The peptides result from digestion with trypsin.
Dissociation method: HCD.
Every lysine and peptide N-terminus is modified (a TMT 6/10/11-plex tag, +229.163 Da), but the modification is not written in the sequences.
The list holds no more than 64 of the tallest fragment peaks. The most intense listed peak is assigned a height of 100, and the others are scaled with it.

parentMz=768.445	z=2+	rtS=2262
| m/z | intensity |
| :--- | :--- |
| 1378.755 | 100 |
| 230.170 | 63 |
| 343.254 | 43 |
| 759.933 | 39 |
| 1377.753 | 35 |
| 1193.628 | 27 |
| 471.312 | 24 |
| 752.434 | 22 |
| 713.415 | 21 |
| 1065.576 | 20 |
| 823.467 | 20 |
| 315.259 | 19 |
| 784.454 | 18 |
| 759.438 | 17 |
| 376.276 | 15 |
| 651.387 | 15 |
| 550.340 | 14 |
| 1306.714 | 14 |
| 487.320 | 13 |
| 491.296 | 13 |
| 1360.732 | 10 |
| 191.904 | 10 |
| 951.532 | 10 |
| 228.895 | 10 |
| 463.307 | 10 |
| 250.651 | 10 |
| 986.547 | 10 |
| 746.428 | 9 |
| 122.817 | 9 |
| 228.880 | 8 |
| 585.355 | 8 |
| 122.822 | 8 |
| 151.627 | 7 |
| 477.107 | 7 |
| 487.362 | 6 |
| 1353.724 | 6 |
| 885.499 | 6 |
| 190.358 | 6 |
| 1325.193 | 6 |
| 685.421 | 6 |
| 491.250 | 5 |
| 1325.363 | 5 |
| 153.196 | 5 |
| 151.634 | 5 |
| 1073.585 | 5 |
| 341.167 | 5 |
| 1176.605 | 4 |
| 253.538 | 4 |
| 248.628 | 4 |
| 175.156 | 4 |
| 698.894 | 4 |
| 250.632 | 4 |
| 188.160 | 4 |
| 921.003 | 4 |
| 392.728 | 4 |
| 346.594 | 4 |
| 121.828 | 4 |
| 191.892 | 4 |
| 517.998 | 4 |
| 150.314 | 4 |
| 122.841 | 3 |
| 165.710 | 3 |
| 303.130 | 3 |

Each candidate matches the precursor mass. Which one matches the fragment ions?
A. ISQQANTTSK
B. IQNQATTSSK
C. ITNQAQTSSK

Choice B, IQNQATTSSK.

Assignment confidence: 99%
Labelled peaks: 230.170 -> cleaved tag, 315.259 -> a1, 343.254 -> b1, 376.276 -> y1, 463.307 -> y2, 471.312 -> b2, 550.340 -> y3, 585.355 -> b3, 651.387 -> y4, 685.421 -> a4, 713.415 -> b4, 752.434 -> y5, 759.438 -> precursor-H2O++, 759.933 -> precursor-NH3++, 784.454 -> b5, 823.467 -> y6, 885.499 -> b6, 951.532 -> y7, 986.547 -> b7, 1065.576 -> y8, 1073.585 -> b8, 1176.605 -> y9-NH3, 1193.628 -> y9